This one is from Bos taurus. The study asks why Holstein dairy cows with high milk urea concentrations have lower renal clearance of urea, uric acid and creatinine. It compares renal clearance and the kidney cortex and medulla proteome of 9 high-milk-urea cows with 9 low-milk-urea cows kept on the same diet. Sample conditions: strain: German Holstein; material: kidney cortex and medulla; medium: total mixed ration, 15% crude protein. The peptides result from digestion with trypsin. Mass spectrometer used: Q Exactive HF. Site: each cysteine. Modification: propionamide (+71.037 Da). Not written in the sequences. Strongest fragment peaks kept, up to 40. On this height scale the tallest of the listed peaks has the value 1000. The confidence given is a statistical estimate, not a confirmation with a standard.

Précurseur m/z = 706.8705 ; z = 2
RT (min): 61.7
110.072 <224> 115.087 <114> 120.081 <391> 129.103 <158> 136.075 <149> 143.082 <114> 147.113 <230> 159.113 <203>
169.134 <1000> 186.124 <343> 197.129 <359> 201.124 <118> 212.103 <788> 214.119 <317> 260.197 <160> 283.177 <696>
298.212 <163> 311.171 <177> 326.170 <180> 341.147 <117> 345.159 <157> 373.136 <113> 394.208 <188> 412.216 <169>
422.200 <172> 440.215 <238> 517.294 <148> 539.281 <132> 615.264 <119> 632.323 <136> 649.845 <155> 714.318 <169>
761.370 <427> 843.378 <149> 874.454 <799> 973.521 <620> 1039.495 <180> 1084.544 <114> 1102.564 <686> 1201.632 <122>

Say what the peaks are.
mz,ion
147.113,y1 +K
260.197,y2 +L
517.294,y4 +QE
632.323,y5 +D
761.370,y6 +E
874.454,y7 +L
973.521,y8 +V
1102.564,y9 +Q(+0.98)
1201.632,y10 +V
649.845,y11(2+) +P
212.103,b3 +GGP
311.171,b4 +V
440.215,b5 +Q(+0.98)
539.281,b6 +V
129.103,y1-H2O
1084.544,y9-H2O
422.200,b5-H2O
283.177,a4
169.134,int PV-CO
197.129,int PV
326.170,int PVQ(+0.98)
373.136,int EDQ

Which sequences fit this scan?
GGPVQ(+0.98)VLEDQELK
ID confidence: confident

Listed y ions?
y1, y2, y4, y5, y6, y7, y8, y9, y10 and y11.